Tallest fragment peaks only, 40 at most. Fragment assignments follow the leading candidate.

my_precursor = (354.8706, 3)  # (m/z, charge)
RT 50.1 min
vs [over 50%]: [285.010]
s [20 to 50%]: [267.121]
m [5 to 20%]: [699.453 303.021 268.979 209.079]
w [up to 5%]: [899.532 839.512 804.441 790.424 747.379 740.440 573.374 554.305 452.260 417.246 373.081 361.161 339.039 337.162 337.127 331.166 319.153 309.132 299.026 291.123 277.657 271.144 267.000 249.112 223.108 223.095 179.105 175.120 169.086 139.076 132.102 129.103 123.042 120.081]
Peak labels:
y5 573.374
y1 132.102
b6 747.379
y8-CH4SO 899.532
Suggested sequence: VM[+15.9949]DKTRALI (confidence 0.90)
Modifications: oxidation on M2 | Formula: C45H83N13O14S | Calculated mass: 1061.5903 Da | Error: -0.3 ppm | Neutral mass: 1061.590 Da | Residues the ladder does not order: V1-K4, T5-R6, A7-L8

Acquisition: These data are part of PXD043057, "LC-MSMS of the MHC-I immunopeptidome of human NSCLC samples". The sample derives from Homo sapiens. Sample details: material: lung tumor tissue; clinical group: non-small cell lung carcinoma; extract: MHC class I immunoprecipitation (W6/32), eluted peptides. Was there a digestion step? No, the peptides were measured without protease treatment. Mass spectrometer: orbitrap.